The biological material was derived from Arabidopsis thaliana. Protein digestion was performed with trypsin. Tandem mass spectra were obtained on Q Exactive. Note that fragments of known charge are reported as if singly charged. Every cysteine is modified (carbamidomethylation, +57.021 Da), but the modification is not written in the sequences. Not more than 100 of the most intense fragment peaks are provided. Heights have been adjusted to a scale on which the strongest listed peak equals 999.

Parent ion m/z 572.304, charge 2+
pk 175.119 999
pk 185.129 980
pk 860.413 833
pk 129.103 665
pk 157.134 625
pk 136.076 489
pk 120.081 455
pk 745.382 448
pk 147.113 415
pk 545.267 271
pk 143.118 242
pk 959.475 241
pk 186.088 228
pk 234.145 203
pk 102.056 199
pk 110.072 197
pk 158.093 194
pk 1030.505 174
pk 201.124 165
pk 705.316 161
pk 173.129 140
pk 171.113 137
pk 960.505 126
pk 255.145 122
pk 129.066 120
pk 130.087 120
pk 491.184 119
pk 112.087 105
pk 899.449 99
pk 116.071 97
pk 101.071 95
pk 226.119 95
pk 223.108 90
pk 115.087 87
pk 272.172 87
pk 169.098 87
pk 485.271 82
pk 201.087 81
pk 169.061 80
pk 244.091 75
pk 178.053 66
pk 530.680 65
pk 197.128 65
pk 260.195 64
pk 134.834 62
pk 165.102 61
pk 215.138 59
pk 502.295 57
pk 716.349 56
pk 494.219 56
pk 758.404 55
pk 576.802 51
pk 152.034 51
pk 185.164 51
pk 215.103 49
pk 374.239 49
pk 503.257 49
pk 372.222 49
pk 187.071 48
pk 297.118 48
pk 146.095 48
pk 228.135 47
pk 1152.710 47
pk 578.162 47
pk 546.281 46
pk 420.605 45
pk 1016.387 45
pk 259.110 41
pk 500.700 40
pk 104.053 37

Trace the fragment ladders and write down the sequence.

The precursor has m/z 572.304 and charge 2+, which gives a neutral mass of 1142.593 Da.

Start at 19.018 (water plus a proton) and follow the y series from the C-terminus:
y1 147.113: +128.095 = K
y2 260.195: +113.082 = L/I
y3 374.239: +114.044 = N
y4 502.295: +128.056 = Q
y(n) 745.382: +243.087 = maybe D + Q, or E + N, or G + W; order not shown
y(n) 860.413: +115.031 = D
y(n) 959.475: +99.062 = V
y(n) 1030.505: +71.030 = A
The whole peptide (MH+) lies 113.10 above the last y ion, matching L/I

Sequence with mass gaps: LAVD{243.087}QNLK. L is written for L/I.

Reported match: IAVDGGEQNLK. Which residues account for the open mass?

- GGE: calculated 243.086, observed 243.087
Total: 1142.593 Da calculated, 1142.593 Da from the precursor.

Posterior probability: 99%
Explained peaks: 101.071 = Imm-Q, 102.056 = Imm-E, 129.103 = y(1)-H2O, 130.087 = y(1)-NH3, 147.113 = y(1), 157.134 = a(2), 185.129 = b(2), 244.091 = internal-GGE, 260.195 = y(2), 374.239 = y(3), 485.271 = y(4)-NH3, 502.295 = y(4), 745.382 = y(7), 860.413 = y(8), 959.475 = y(9), 1030.505 = y(10)